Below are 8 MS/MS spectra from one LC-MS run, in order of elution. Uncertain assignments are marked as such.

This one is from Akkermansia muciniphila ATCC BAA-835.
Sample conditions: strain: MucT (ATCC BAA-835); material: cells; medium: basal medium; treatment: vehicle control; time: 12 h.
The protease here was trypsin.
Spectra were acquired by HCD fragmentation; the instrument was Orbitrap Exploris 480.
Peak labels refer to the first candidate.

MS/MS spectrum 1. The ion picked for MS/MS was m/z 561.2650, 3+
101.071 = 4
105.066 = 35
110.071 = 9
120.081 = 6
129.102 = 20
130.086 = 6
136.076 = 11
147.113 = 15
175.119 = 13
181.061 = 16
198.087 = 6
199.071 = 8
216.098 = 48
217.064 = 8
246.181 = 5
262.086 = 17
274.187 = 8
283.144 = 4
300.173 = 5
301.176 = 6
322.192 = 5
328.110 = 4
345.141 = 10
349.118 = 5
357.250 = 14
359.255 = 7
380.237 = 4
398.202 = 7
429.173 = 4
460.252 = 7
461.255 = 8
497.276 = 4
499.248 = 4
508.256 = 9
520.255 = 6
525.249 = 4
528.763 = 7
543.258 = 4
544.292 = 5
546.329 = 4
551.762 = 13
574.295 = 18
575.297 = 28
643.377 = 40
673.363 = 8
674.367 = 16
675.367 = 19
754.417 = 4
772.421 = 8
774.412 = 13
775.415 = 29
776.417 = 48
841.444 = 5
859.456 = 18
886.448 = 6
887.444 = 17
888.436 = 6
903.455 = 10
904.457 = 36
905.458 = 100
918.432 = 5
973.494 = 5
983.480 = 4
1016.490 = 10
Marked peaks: 147.113 [y1] | 546.329 [y5] | 460.252 [y9^2] | 129.102 [y1-H2O] | 130.086 [y1-NH3] | 300.173 [y6-H2O^2] | 283.144 [a2] | 110.071 [immonium H] | 120.081 [immonium F] | 136.076 [immonium Y]
Assignment: FYAHDENSTAKVGDK (confidence 0.60)
Neutral mass: 1680.773 Da
Apparently also in the isolation window: SQETVNGEVR (2+), giving 175.119 [y1] | 216.098 [b2] | 274.187 [y2] | 345.141 [b3] | 574.295 [y5] | 673.363 [y6] | 774.412 [y7] | 903.455 [y8]

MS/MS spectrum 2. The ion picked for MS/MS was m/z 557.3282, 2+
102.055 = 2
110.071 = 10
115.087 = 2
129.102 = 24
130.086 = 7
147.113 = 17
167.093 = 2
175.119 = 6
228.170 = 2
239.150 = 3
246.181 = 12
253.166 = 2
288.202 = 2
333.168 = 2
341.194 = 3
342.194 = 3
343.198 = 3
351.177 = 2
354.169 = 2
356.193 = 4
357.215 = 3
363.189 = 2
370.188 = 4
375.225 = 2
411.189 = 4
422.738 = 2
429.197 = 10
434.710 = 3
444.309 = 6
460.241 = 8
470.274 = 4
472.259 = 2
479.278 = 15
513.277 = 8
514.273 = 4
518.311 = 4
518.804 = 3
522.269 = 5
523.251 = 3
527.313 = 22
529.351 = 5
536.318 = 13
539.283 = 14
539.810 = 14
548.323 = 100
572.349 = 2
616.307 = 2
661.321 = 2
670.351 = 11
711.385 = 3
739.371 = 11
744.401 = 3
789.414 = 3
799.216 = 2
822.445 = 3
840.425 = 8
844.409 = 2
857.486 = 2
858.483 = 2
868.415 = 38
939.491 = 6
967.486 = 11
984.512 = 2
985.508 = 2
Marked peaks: 175.119 [y1] | 288.202 [y2] | 444.309 [y3] | 858.483 [y7] | 670.351 [b6] | 470.274 [b8^2] | 239.150 [b2-NH3] | 548.323 [precursor-H2O^2] | 102.055 [immonium E]
Assignment: VREIGDRIR (confidence 0.95)
Mass error: +0.4 ppm
Share of listed intensity explained: 28%
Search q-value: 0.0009
From protein: Serine--tRNA ligase (serS, B2UPP6)
Residues: 77-85
Neutral mass: 1112.642 Da

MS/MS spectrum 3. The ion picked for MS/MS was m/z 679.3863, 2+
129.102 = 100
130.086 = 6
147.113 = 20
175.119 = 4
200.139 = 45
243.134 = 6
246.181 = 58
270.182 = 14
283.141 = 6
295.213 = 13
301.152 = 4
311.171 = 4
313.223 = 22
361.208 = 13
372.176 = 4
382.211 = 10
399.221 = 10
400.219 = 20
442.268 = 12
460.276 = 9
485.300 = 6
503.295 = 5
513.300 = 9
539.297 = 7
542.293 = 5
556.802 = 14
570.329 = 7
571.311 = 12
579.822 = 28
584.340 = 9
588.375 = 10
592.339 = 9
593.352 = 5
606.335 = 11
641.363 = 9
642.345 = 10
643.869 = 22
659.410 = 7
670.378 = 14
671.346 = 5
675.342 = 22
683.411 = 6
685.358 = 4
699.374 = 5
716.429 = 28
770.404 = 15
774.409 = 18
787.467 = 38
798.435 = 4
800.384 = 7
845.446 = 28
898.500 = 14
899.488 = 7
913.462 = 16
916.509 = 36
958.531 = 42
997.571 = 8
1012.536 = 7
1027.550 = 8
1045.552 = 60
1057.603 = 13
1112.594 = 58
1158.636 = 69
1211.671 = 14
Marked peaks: 147.113 [y1] | 246.181 [y2] | 361.208 [y3] | 460.276 [y4] | 588.375 [y5] | 659.410 [y6] | 716.429 [y7] | 787.467 [y8] | 916.509 [y9] | 1045.552 [y10] | 1158.636 [y11] | 579.822 [y11^2] | 643.869 [y12^2] | 200.139 [b2] | 313.223 [b3] | 442.268 [b4] | 571.311 [b5] | 642.345 [b6] | 770.404 [b8] | 898.500 [b9] | 997.571 [b10] | 1112.594 [b11] | 556.802 [b11^2] | 1211.671 [b12] | 606.335 [b12^2] | 129.102 [y1-H2O] | 130.086 [y1-NH3] | 899.488 [y9-NH3] | 1027.550 [y10-H2O] | 295.213 [b3-H2O] | 670.378 [precursor-H2O^2] | 243.134 [LE internal] | 372.176 [LEE internal]
Assignment: AKLEEAGAKVDVK (confidence 0.99)
Mass error: -2.4 ppm
Share of listed intensity explained: 71%
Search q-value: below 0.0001
From protein: Large ribosomal subunit protein bL12 (rplL, B2UQY3)
Residues: 112-124
Neutral mass: 1356.758 Da

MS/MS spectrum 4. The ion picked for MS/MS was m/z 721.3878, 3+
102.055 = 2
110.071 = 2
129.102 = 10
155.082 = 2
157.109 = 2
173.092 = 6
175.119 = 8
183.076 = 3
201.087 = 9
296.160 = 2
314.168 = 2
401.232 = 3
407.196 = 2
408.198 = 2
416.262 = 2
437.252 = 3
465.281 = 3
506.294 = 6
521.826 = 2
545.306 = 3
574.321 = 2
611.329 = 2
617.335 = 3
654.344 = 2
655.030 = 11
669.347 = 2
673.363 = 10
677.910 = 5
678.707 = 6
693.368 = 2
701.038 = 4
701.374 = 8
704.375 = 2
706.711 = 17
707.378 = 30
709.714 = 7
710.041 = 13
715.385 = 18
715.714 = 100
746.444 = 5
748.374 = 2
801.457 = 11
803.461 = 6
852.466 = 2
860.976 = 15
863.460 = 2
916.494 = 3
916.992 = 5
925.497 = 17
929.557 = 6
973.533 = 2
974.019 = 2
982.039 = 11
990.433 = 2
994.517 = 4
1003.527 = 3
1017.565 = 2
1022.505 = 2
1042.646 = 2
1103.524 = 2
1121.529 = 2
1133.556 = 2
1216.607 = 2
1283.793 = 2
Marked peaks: 175.119 [y1] | 437.252 [y3] | 654.344 [y10^2] | 1003.527 [y16^2] | 506.294 [b8^2] | 863.460 [b14^2] | 994.517 [b16^2] | 157.109 [y1-H2O] | 1133.556 [y9-H2O] | 715.385 [precursor-H2O^3] | 715.714 [precursor-NH3^3] | 102.055 [immonium E]
Assignment: RQTAIRERENQLTEVYR (confidence 0.90)
Mass error: +2.9 ppm
Share of listed intensity explained: 35%
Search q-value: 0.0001
From protein: Uncharacterized protein (Amuc_1473, B2UL22)
Residues: 258-274
Neutral mass: 2161.142 Da

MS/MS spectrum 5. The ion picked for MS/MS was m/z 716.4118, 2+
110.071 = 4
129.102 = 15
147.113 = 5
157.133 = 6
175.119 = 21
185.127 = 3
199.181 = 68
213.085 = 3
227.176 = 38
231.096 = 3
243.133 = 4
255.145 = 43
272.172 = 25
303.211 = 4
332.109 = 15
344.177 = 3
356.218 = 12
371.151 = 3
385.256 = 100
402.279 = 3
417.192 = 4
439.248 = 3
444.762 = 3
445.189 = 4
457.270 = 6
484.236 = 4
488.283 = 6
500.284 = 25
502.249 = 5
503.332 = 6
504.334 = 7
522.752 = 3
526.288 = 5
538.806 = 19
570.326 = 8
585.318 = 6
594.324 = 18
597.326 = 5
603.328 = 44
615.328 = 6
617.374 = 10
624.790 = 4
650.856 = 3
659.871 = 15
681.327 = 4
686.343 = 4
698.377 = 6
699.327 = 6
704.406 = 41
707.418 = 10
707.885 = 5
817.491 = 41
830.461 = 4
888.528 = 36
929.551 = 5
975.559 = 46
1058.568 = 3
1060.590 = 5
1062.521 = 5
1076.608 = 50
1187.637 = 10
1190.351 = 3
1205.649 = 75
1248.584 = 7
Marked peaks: 175.119 [y1] | 303.211 [y2] | 402.279 [y3] | 503.332 [y4] | 617.374 [y5] | 704.406 [y6] | 817.491 [y7] | 888.528 [y8] | 975.559 [y9] | 488.283 [y9^2] | 1076.608 [y10] | 538.806 [y10^2] | 1205.649 [y11] | 603.328 [y11^2] | 659.871 [y12^2] | 227.176 [b2] | 356.218 [b3] | 457.270 [b4] | 385.256 [y3-NH3] | 1187.637 [y11-H2O] | 594.324 [y11-H2O^2] | 526.288 [b5-H2O] | 597.326 [b6-H2O] | 199.181 [a2] | 157.133 [AL-CO internal] | 185.127 [AL internal] | 213.085 [ET-H2O internal] | 231.096 [ET internal] | 243.133 [IE internal]
Assignment: LIETSALSNTVKR (confidence 0.99)
Mass error: -0.2 ppm
Share of listed intensity explained: 72%
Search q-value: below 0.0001
From protein: Pyridinium-3,5-bisthiocarboxylic acid mononucleotide nickel insertion protein (larC, B2ULM9)
Residues: 88-100
Neutral mass: 1430.809 Da

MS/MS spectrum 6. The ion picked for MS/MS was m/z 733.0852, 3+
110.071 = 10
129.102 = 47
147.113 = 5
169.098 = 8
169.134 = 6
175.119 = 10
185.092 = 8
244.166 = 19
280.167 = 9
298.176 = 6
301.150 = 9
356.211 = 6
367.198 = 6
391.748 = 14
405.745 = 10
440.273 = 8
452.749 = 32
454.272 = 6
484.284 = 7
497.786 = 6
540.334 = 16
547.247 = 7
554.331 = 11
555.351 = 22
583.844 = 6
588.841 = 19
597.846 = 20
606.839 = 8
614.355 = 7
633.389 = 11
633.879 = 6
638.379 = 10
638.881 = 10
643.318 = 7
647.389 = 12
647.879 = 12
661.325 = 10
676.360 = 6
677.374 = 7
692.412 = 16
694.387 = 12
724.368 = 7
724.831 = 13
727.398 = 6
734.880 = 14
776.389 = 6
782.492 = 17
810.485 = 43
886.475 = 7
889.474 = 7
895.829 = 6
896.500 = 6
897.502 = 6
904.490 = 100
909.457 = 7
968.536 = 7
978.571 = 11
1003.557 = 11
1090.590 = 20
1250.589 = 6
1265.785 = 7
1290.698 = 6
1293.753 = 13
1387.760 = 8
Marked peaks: 147.113 [y1] | 244.166 [y2] | 555.351 [y5] | 692.412 [y6] | 904.490 [y8] | 452.749 [y8^2] | 1003.557 [y9] | 1090.590 [y10] | 1290.698 [y12] | 1387.760 [y13] | 694.387 [y13^2] | 356.211 [b6^2] | 810.485 [b7] | 405.745 [b7^2] | 454.272 [b8^2] | 497.786 [b9^2] | 554.331 [b10^2] | 597.846 [b11^2] | 1293.753 [b12] | 129.102 [y1-H2O] | 886.475 [y8-H2O] | 588.841 [b11-H2O^2] | 638.379 [b12-H2O^2] | 968.536 [b18-H2O^2] | 782.492 [a7] | 185.092 [PS internal] | 280.167 [PSL-H2O internal] | 298.176 [PSL internal] | 110.071 [immonium H] | 638.881 [b12-H2O^2 isotope]
Assignment: SIRKEPVPSLSVPDHPLTPK (confidence 0.99)
Mass error: +3.2 ppm
Share of listed intensity explained: 65%
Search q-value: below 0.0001
From protein: Sugar transferase (Amuc_2080, B2UPB8)
Residues: 240-259
Neutral mass: 2196.234 Da

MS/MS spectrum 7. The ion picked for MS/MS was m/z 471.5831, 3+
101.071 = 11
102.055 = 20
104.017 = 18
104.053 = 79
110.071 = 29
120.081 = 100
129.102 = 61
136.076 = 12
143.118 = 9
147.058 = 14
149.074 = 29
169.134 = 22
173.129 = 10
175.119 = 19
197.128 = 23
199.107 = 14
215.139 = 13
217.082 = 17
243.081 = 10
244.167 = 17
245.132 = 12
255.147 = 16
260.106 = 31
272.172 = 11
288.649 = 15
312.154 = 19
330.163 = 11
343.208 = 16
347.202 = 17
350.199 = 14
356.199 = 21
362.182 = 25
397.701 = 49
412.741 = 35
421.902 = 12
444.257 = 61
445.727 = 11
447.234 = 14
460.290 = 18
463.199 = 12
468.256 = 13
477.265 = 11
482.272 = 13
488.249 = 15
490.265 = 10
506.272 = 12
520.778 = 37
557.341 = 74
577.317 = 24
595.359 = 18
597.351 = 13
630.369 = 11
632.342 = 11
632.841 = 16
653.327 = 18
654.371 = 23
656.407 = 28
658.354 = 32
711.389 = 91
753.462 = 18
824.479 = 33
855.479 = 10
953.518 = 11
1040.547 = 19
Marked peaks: 175.119 [y1] | 347.202 [y3] | 460.290 [y4] | 597.351 [y5] | 654.371 [y6] | 711.389 [y7] | 356.199 [y7^2] | 824.479 [y8] | 412.741 [y8^2] | 953.518 [y9] | 477.265 [y9^2] | 1040.547 [y10] | 520.778 [y10^2] | 577.317 [y11^2] | 260.106 [b2] | 468.256 [y9-H2O^2] | 632.342 [y12-H2O^2] | 632.841 [y12-NH3^2] | 243.081 [b2-NH3] | 101.071 [immonium Q] | 102.055 [immonium E] | 104.053 [immonium M] | 110.071 [immonium H]
Assignment: MQLSEIGGHLTAR (confidence 0.99)
Mass error: +2.3 ppm
Share of listed intensity explained: 39%
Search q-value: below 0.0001
From protein: Aminotransferase class I and II (Amuc_1487, B2UL36)
Residues: 2-14
Neutral mass: 1411.727 Da
Apparently also in the isolation window: VKDFPAPVLTAPR (3+), giving 272.172 [y2] | 343.208 [y3] | 444.257 [y4] | 490.265 [b4] | 557.341 [y5] | 656.407 [y6] | 658.354 [b6] | 753.462 [y7]

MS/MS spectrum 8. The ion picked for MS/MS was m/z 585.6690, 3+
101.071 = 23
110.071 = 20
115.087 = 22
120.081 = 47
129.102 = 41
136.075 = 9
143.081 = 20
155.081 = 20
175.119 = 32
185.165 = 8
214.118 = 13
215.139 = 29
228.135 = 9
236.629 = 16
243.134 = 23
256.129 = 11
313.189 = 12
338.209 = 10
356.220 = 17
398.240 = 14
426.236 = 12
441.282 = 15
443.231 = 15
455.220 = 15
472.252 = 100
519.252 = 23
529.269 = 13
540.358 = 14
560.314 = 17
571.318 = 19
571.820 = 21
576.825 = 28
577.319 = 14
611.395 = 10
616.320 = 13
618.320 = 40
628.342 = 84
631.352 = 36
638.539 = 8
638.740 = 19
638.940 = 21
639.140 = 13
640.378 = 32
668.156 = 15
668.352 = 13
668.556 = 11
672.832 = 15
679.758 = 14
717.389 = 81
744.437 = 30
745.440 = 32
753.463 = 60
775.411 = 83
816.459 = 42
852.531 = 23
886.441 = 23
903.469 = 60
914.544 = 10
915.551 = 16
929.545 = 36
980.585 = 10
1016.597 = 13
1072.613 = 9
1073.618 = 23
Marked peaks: 175.119 [y1] | 472.252 [y4] | 236.629 [y4^2] | 571.318 [y5] | 628.342 [y6] | 775.411 [y7] | 903.469 [y8] | 143.081 [b2] | 214.118 [b3] | 313.189 [b4] | 441.282 [b5] | 640.378 [b7] | 753.463 [b8] | 852.531 [b9] | 980.585 [b10] | 886.441 [y8-NH3] | 443.231 [y8-H2O^2] | 115.087 [a2] | 228.135 [VQ internal] | 101.071 [immonium Q] | 120.081 [immonium F]
Assignment: AAAVKAQLVQFGVPAER (confidence 0.99)
Mass error: +0.7 ppm
Share of listed intensity explained: 45%
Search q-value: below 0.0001
From protein: OmpA/MotB domain protein (Amuc_0682, B2UPY4)
Residues: 383-399
Neutral mass: 1753.985 Da
Apparently also in the isolation window: EILVVVSEGAR (2+), giving 243.134 [b2] | 356.220 [b3] | 519.252 [y5] | 618.320 [y6] | 717.389 [y7] | 816.459 [y8] | 929.545 [y9]